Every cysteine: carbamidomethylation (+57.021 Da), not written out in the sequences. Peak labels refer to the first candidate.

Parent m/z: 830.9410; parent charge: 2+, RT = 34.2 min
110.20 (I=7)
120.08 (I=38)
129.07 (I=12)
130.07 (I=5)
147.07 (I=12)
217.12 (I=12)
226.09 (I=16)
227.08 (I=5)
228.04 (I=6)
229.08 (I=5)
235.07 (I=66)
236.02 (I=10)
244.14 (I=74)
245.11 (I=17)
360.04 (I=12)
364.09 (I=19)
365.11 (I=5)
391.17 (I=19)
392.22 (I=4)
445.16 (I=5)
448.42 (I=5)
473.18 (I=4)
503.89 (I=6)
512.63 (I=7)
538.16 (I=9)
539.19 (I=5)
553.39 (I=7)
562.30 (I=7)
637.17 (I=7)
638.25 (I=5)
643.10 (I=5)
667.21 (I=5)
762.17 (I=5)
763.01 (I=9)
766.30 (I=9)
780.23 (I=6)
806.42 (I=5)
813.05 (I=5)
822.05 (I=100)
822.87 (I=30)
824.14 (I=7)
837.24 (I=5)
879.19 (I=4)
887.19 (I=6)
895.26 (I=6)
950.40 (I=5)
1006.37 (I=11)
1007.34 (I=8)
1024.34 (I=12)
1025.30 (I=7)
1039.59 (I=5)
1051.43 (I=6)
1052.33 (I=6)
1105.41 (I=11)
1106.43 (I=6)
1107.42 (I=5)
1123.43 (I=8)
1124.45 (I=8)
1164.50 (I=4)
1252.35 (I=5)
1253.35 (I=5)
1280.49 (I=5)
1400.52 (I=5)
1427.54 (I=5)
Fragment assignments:
147.07  y1
244.14  y2
391.17  y3
538.16  y4
637.17  y5
766.30  y6
837.24  y7
950.40  y8
1051.43  y9
1164.50  y10
235.07  b2
824.14  b7
895.26  b8
1024.34  b9
1123.43  b10
129.07  y1-H2O
226.09  y2-H2O
217.12  b2-H2O
364.09  b3-H2O
806.42  b7-H2O
1006.37  b9-H2O
1105.41  b10-H2O
822.05  prec-H2O++
120.08  immonium F
365.11  b3-H2O isotope
392.22  y3 isotope
1007.34  b9-H2O isotope
1025.30  b9 isotope
1106.43  b10-H2O isotope
Hits:
1) HPFDLTLAEVFFPK, 99%
Molecular formula: C82H117N17O20
Theoretical neutral mass: 1659.8661 Da
Explained intensity: 67%
Protein: Interleukin enhancer-binding factor 2 homolog (CG5641, Q9VG73)
Location: 28-41
Order not shown by the fragments: H1-P2, F3-D4

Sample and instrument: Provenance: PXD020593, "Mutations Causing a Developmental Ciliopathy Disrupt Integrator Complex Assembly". The study covers Drosophila melanogaster and Homo sapiens. Sample conditions: strain: S2. Digestion was done with trypsin. The instrument used was Orbitrap Fusion. Fragment masses are of low resolution, good to about 0.5 m/z.